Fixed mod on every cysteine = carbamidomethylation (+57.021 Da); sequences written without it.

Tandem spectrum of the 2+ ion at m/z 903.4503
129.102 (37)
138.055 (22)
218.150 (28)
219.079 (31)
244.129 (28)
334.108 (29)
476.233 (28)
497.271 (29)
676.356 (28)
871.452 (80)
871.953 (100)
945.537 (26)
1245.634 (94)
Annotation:
129.102 → y1-H2O
218.150 → y2
219.079 → b2
244.129 → internal DK
334.108 → b3
476.233 → y4
497.271 → b5-CH4SO
676.356 → y6
871.452 → precursor-CH4SO^2
871.953 → precursor-CH4SO^2 M+1
945.537 → y9
1245.634 → y12
First choice: AM(+15.99)DKVGNEGVITVEEAK (confidence 90%)
PTMs: oxidation on M2; Calculated mass: 1804.8877 Da; Precursor mass error: -0.9 ppm; Matched intensity: 96%; Cleavages seen: 7 of 16; Observed mass: 1804.886 Da; Order taken from the database: A1-M2, K4-V5, G6-E8, G9-I11, T12-V13, A16-K17

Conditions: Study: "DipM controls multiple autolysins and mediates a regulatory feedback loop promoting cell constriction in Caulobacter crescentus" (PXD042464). Sampled organism(s): Caulobacter vibrioides. Experimental condition: strain: NA1000 derivative; material: cells; extract: anti-FLAG co-immunoprecipitation after formaldehyde crosslinking. Proteins were cut into peptides with trypsin. The instrument was Q Exactive Plus, and the fragmentation method was HCD.